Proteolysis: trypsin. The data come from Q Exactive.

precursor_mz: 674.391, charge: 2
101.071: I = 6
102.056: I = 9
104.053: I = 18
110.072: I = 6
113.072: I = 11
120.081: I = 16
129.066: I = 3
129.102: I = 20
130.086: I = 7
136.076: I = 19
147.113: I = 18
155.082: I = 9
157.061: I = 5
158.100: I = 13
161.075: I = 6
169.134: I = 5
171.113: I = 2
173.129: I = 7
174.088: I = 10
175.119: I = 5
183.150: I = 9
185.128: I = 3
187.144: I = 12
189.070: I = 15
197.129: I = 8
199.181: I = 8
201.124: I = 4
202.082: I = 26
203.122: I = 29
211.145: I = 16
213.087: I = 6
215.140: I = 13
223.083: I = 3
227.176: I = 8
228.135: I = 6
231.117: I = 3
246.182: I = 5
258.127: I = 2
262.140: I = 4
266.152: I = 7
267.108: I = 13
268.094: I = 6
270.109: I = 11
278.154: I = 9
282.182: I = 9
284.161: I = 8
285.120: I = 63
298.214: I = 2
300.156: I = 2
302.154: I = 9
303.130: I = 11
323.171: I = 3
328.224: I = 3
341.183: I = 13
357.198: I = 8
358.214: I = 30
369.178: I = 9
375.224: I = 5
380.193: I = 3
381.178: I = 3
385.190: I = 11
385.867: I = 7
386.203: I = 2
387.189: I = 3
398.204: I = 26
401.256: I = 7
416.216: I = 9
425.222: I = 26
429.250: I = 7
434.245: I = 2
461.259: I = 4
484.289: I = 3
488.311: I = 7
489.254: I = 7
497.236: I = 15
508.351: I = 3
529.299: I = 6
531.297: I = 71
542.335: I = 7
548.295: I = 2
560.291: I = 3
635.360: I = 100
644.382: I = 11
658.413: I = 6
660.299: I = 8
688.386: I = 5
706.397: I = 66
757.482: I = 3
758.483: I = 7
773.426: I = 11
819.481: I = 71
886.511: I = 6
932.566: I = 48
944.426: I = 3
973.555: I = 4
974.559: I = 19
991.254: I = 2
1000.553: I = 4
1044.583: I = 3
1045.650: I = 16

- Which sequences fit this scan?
  - NSTLIIAPLFMK, almost certain, 99%

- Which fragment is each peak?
  imm. M = 104.05, imm. F = 120.08, y1-H2O = 129.10, y1-NH3 = 130.09, y1 = 147.11, a2 = 174.09, int(PL-CO) = 183.15, int(IA) = 185.13, int(TL-CO) = 187.14, int(TL-H2O) = 197.13, int(LI-CO) = 199.18, b2 = 202.08, int(PL) = 211.15, int(TL) = 215.14, int(LI) = 227.18, y2 = 278.15, int(IAP) = 282.18, b3-H2O = 285.12, int(IIA) = 298.21, b3 = 303.13, int(TLI) = 328.22, int(PLF) = 358.21, b4-H2O = 398.20, b4 = 416.22, y3 = 425.22, int(APLF) = 429.25, int(PLFM) = 489.25, b5 = 529.30, y5 = 635.36, y6 = 706.40, y7 = 819.48, y8 = 932.57, y9 = 1045.65

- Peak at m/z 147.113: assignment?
  The peak at m/z 147.113 is y1: the last residue (K), charge 1+.